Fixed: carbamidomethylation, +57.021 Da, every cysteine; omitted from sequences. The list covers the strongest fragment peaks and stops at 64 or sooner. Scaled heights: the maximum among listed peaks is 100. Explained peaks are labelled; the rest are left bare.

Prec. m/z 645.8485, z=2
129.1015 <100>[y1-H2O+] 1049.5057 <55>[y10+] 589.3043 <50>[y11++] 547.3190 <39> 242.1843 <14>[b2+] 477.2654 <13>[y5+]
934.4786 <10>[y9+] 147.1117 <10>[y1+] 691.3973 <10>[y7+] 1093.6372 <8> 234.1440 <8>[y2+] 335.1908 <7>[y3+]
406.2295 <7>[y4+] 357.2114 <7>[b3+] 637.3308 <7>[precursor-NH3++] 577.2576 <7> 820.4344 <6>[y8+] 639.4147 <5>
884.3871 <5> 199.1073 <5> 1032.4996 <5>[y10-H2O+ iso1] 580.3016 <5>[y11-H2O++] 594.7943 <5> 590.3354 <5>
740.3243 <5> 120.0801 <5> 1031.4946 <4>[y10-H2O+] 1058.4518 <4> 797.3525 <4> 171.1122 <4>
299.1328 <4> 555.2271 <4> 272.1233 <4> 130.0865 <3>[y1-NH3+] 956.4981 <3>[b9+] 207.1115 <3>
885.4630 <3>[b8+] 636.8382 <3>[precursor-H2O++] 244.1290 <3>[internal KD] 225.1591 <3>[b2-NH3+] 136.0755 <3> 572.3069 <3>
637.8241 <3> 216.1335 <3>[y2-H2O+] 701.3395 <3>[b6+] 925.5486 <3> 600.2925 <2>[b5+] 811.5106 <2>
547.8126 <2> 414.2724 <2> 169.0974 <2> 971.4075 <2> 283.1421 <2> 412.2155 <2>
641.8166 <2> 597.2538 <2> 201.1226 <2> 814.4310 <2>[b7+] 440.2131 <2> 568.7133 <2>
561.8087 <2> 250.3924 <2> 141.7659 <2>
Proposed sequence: IKDNETIAATSK
Confidence in the match: 99%
Modified residues: none; Precursor error: -0.2 ppm; Intensity explained: 68%; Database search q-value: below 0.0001; From protein: Protein kinase domain-containing protein (hpo-11, G5ED17); Residues: 340-351; Species: Caenorhabditis elegans; Order not shown by the fragments: none

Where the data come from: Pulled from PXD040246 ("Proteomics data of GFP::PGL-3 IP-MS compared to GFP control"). The analysed material came from Caenorhabditis elegans. Conditions of this sample: material: embryos; treatment: heat stress (26 °C); extract: GFP-Trap immunoprecipitation. The protease used was trypsin. Note that the data were acquired on Orbitrap Exploris 480 with HCD fragmentation.